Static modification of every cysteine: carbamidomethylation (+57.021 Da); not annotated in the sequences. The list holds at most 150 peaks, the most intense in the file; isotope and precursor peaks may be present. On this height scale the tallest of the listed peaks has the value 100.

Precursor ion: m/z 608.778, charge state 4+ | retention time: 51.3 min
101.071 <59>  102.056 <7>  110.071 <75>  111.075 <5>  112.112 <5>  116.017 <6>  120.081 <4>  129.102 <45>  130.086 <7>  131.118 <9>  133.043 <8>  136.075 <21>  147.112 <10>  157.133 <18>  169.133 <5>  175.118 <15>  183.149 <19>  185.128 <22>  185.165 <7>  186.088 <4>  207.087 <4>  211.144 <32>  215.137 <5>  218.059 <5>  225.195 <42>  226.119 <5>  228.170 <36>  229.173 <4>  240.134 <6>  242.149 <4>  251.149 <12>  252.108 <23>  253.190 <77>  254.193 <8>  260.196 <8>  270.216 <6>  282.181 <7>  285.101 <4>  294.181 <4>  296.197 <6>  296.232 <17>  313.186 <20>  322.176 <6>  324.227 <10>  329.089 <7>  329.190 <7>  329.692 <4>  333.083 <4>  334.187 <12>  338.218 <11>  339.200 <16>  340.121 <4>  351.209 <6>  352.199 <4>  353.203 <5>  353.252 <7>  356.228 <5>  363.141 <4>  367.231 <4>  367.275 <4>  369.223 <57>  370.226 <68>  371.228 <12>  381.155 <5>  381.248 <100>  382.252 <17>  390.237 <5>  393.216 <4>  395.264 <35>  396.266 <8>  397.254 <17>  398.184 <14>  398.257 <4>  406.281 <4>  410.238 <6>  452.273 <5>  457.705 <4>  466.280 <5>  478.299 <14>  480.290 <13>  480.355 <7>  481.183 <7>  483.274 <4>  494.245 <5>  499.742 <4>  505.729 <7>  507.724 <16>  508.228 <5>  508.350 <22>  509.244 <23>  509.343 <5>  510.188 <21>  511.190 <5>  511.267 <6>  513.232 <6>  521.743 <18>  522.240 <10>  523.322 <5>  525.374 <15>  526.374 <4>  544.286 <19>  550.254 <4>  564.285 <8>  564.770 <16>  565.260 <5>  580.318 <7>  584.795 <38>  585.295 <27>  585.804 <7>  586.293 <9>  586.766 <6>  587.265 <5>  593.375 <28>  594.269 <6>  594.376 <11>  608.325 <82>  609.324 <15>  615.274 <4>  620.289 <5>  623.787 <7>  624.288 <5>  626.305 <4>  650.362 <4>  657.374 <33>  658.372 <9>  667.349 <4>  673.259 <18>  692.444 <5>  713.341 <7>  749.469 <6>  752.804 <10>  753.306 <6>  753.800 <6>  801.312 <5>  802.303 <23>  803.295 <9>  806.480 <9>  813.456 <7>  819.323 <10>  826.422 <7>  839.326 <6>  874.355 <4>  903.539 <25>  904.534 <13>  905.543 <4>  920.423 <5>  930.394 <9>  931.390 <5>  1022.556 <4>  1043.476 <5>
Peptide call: HNEEYEKIEGCDDGVIM[Oxidation]HLK 99%
Modified residues: oxidation on M17; Calculated monoisotopic mass: 2431.0784 Da; Explained intensity: 28%; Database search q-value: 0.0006; Precursor neutral mass: 2431.083 Da
Annotated peaks:
mz,ion
102.06,E immonium
110.07,H immonium
111.08,H immonium isotope
129.10,y1-H2O
130.09,y1-NH3
133.04,C(cam) immonium
136.08,Y immonium
147.11,y1
252.11,b2
260.20,y2
329.19,y5²⁺
329.69,y5²⁺ isotope
333.08,internal GCD
363.14,b3-H2O
371.23,internal EKI
381.16,b3
397.25,y3
398.18,internal IM[Oxidation]H
398.26,y3 isotope
480.29,y4-CH4SO
510.19,b4
511.19,b4 isotope
511.27,internal IM[Oxidation]HL
513.23,b8-H2O²⁺
544.29,y4
550.25,internal EYEK
586.77,b9²⁺
587.27,b9²⁺ isotope
593.38,y5-CH4SO
594.38,y5-CH4SO isotope
615.27,b10²⁺
657.37,y5
658.37,y5 isotope
673.26,b5
692.44,y6-CH4SO
749.47,y7-CH4SO
752.80,b12²⁺
753.31,b12²⁺ isotope
801.31,b13-H2O²⁺
802.30,b6
813.46,y7
930.39,b7
931.39,b7 isotope
1043.48,b8

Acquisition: The digestion used trypsin. These are HCD spectra acquired on Q Exactive HF.